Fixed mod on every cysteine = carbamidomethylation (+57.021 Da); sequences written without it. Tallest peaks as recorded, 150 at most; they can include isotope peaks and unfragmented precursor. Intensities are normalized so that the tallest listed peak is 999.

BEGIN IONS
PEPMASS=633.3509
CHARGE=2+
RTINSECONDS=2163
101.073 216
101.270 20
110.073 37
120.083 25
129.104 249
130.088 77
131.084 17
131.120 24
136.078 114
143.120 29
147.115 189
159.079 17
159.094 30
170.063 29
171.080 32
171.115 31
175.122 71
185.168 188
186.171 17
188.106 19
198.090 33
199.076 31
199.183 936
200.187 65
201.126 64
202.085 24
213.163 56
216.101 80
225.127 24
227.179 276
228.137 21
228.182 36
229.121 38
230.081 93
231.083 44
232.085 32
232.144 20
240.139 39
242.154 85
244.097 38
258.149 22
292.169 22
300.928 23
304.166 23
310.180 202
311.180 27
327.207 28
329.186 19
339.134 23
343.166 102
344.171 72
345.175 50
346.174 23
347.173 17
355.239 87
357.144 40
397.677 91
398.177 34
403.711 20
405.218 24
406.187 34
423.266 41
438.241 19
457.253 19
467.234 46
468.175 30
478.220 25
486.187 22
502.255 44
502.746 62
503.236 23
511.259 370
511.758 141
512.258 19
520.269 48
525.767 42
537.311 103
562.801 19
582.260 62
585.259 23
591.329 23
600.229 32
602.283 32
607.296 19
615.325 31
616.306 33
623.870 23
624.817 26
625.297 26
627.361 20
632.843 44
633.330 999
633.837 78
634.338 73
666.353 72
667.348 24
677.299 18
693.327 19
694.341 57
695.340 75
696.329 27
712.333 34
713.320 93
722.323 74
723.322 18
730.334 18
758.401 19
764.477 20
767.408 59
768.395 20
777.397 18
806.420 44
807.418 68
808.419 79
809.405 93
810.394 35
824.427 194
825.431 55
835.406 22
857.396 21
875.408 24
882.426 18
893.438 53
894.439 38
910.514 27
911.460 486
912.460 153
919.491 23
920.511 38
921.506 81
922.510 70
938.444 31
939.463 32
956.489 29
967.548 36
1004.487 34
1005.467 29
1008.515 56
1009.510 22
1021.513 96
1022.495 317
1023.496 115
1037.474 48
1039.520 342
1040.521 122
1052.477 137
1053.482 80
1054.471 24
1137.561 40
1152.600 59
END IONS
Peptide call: IIQSGTENLYK
Certainty: 99%
Modifications: none
Molecular formula: C56H92N14O19
Calculated monoisotopic mass: 1264.6663 Da
Bonds covered: 10 of 10
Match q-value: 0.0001
Observed mass: 1264.687 Da
Order not shown by the fragments: none
Fragment matches:
mz,ion
147.115,y1
310.180,y2
423.266,y3
537.311,y4
666.353,y5
767.408,y6
824.427,y7
911.460,y8
1039.520,y9
520.269,y9++
1152.600,y10
227.179,b2
355.239,b3
129.104,y1-H2O
130.088,y1-NH3
292.169,y2-H2O
806.420,y7-H2O
403.711,y7-H2O++
1021.513,y9-H2O
1022.495,y9-NH3
511.259,y9-H2O++
199.183,a2
131.084,int(GT-CO)
159.079,int(GT)
188.106,int(QS-CO)
198.090,int(QS-H2O)
216.101,int(QS)
228.137,int(NL)
242.154,int(IQ)
244.097,int(EN)
329.186,int(IQS)
101.073,imm(Q)
136.078,imm(Y)
200.187,a2 iso1
228.182,b2 iso1
511.758,y9-H2O++ iso1
512.258,y9-H2O++ iso2
825.431,y7 iso1
912.460,y8 iso1
1023.496,y9-NH3 iso1
1040.521,y9 iso1

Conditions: Recorded for this sample: material: bacterial cells; medium: meat simulation medium; time: exponential growth phase. Enzyme used for proteolysis: trypsin. The fragmentation method was HCD, and the measurements were made on Q Exactive HF-X.